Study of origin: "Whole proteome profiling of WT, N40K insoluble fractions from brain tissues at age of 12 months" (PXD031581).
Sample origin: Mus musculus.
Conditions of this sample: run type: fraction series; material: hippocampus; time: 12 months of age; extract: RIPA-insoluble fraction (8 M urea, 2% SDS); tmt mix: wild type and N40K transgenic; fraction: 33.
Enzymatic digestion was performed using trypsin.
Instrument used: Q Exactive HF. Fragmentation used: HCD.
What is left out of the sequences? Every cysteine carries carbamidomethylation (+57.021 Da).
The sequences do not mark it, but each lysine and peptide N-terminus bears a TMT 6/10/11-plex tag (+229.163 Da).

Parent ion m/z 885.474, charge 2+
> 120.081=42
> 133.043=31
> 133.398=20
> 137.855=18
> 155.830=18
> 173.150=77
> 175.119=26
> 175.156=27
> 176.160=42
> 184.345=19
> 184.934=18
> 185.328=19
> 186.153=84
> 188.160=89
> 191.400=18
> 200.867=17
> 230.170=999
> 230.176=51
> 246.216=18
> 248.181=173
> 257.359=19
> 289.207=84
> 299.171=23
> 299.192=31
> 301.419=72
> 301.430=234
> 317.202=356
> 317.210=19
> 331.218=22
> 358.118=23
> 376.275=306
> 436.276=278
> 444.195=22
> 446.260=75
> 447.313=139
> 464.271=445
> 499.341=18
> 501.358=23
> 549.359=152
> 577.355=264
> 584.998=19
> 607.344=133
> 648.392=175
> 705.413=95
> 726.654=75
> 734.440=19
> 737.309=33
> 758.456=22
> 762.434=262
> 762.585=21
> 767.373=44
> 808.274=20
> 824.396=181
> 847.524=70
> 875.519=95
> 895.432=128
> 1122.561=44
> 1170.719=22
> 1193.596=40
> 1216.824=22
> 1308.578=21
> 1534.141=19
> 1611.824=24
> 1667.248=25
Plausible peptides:
1) SFLAGGIAGCCAK - 99%
Mods: only the fixed ones; Chemical formula: C71[13C]8H130N18[15N]2O21S2; Theoretical neutral mass: 1768.9370 Da; Cleavages seen: 12 of 12; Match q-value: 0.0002; Protein: Solute carrier family 25 member 16 (Slc25a16, Q8C0K5); Residues: 39-51; Species: Mus musculus; Observed mass: 1768.933 Da; Stretches of unproven order: none
Marked peaks: {"immonium F": 120.081, "immonium C(cam)": 133.043, "cleaved tag": 230.170, "a1": 289.207, "int(LAGG)": 299.171, "b1": 317.202, "y1": 376.275, "a2": 436.276, "b2-H2O": 446.260, "y2": 447.313, "b2": 464.271, "a3": 549.359, "b3": 577.355, "y3": 607.344, "b4": 648.392, "b5": 705.413, "a6": 734.440, "b6": 762.434, "y4": 767.373, "y5": 824.396, "a7": 847.524, "b7": 875.519, "y6": 895.432, "y9": 1122.561, "y10": 1193.596}